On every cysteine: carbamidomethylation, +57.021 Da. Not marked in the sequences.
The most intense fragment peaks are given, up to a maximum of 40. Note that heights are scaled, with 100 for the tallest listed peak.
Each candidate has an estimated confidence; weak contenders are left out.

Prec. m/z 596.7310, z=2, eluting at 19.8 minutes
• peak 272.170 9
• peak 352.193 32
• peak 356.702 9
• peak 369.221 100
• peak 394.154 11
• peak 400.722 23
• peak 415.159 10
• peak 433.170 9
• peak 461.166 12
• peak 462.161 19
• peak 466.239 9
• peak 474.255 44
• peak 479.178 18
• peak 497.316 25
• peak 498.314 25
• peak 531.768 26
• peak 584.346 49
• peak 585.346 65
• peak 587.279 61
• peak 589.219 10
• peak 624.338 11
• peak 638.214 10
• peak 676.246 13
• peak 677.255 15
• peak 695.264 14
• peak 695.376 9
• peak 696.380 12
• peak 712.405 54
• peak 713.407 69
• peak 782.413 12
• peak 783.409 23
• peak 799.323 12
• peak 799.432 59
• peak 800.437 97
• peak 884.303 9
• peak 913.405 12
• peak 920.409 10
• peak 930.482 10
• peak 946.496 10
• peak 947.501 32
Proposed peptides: no confident match

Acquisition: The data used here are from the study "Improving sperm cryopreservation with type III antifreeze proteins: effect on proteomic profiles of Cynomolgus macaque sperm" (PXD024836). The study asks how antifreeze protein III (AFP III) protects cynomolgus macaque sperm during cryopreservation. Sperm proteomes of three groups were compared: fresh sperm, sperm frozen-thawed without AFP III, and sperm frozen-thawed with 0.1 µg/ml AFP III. Sample details: organism: Macaca fascicularis; material: sperm. Protease for the digest: trypsin. Which instrument? timsTOF Pro.